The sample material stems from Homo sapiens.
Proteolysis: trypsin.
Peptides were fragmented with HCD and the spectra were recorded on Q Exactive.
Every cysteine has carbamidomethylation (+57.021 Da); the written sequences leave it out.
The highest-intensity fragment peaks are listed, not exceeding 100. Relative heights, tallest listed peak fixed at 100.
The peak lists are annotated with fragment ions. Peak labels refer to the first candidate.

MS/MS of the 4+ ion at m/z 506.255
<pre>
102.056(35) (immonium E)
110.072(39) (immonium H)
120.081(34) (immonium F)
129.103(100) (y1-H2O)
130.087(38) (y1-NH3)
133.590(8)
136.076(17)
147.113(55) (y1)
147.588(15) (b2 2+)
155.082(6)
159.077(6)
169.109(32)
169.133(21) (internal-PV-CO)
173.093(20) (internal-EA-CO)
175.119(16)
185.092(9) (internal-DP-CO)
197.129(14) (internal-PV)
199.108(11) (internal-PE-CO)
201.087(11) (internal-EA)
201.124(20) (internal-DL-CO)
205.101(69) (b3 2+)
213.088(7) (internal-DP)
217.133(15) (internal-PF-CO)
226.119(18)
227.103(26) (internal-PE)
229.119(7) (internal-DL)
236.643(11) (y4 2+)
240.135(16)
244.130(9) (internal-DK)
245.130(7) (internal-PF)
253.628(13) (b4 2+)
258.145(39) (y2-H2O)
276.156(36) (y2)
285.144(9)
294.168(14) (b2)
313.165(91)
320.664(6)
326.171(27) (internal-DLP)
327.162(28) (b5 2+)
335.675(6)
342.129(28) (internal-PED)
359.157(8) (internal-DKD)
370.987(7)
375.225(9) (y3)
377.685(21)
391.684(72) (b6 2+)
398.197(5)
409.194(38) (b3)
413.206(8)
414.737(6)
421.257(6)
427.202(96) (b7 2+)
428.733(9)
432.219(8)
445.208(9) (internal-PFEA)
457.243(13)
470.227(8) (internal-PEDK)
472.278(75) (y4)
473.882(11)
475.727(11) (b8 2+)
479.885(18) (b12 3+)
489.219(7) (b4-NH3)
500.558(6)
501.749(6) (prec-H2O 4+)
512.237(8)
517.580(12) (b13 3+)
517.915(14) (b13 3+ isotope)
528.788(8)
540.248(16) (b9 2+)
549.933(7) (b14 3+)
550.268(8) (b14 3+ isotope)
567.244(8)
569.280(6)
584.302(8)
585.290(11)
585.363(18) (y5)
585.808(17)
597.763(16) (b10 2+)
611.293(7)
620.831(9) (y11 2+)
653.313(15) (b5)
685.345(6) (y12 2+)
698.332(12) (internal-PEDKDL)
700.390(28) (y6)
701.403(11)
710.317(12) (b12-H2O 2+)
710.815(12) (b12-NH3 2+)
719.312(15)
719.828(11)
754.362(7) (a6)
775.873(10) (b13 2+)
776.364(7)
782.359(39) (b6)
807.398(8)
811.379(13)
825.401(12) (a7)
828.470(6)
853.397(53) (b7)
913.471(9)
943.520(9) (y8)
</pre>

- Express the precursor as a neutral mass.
  2020.991 Da, found by subtracting 1.00728 from the m/z and multiplying the difference by 4.

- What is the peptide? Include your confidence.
  HRDPFEAPEDKDLPVEK
Estimated probability: 99%
Competing matches: nothing close

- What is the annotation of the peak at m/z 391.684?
  The m/z 391.684 peak is b6 2+, meaning the first 6 residues (HRDPFE), charge 2+.